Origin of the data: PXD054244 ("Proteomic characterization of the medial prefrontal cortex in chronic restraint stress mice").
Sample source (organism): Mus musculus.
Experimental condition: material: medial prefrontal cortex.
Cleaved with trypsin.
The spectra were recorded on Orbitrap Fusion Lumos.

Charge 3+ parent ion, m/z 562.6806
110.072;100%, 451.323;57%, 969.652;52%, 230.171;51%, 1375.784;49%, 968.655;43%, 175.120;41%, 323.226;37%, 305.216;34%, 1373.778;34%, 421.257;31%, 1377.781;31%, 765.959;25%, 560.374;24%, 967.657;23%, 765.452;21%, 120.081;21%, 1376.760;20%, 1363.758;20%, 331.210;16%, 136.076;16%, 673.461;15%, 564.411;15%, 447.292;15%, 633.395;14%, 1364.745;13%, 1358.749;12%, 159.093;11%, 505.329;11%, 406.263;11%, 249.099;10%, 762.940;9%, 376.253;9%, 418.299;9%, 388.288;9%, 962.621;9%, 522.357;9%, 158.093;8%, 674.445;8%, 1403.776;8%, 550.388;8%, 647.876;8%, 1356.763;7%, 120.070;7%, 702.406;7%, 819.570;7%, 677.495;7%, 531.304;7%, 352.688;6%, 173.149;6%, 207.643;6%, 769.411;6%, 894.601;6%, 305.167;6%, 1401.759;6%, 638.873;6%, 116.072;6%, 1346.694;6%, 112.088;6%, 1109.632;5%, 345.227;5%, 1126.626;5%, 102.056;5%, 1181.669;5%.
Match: (+304.21)-TVVNK(+304.21)DVFR 90%
Calculated monoisotopic mass: 1685.0121 Da | Explained intensity: 16% | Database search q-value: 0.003 | Source protein: Large ribosomal subunit protein eL27 (Rpl27, P61358) | Residues: 94-102 | Organism: Mus musculus | Precursor neutral mass: 1685.020 Da | Stretches of unproven order: V3-D6, V7-F8
Fragment annotation: imm(R-NH3) 112.088; imm(F) 120.081; y1-NH3 158.093; y1 175.120; tag ion 305.216; b1 406.263; y3 421.257; b2 505.329; b6++ 633.395